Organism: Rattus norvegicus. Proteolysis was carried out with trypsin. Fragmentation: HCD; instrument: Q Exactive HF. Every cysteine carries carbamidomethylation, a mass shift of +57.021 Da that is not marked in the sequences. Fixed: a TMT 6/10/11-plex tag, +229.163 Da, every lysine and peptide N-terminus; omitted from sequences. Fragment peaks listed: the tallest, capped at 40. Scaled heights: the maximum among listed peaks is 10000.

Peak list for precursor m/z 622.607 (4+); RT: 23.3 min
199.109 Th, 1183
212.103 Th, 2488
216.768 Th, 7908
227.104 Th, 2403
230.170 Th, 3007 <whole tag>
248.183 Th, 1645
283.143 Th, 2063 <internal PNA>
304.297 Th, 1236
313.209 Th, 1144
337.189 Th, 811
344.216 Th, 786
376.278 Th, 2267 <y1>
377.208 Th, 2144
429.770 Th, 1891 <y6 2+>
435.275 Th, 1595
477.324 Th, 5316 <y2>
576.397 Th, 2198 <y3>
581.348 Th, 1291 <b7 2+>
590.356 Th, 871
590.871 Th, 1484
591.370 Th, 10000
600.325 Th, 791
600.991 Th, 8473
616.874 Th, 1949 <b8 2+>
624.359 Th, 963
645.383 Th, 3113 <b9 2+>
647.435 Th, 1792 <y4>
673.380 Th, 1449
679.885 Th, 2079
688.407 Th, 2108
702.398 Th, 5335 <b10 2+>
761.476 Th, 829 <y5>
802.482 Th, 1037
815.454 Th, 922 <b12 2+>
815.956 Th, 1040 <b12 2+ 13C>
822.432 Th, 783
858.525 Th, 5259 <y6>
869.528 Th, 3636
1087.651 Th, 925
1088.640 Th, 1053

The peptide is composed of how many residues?
The peptide has 18 residues.

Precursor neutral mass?
Multiplying (m/z − 1.00728) by 4 gives a neutral mass of 2486.399 Da.

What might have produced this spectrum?
KTEAATTAGNPEPNAVTK (confidence 0.99)

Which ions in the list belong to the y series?
y1, y2, y3, y4, y5 and y6.